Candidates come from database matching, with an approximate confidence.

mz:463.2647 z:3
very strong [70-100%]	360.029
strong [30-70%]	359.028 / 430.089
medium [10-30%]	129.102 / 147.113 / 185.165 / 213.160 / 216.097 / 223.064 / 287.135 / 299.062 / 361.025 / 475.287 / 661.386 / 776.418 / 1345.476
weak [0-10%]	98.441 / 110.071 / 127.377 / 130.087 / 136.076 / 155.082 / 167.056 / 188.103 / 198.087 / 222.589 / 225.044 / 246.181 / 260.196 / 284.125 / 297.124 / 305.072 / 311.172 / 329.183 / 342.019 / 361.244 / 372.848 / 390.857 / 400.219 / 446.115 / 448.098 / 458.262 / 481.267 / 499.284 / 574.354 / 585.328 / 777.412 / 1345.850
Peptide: VLSQALDSVNTLK (confidence 0.99)
Chemical formula: C60H106N16O21
Error: +0.3 ppm
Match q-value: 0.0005
From protein: Leukotriene A-4 hydrolase homolog (SMACR_09169, A0A8S9A0X3)
Taxon: Sordaria macrospora
Neutral mass: 1386.772 Da
Stretches of unproven order: V1-L2, S3-A5
Peak assignments: y(1)-H2O at 129.102 | y(1)-NH3 at 130.087 | y(1) at 147.113 | a(2) at 185.165 | b(2) at 213.160 | y(2) at 260.196 | int(SQA) at 287.135 | int(LSQ-H2O) at 311.172 | int(LSQ) at 329.183 | y(3) at 361.244 | int(LSQA) at 400.219 | y(4)-NH3 at 458.262 | y(4) at 475.287 | b(5) at 499.284 | y(5) at 574.354 | y(6) at 661.386 | y(7) at 776.418

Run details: The origin of the sample is Sordaria macrospora. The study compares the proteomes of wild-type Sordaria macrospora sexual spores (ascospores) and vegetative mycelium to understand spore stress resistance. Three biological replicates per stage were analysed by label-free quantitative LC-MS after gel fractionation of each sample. Sample conditions: genotype: wild type; medium: SWG medium. Digestion protease: trypsin. Spectra were recorded on Q Exactive HF using HCD fragmentation.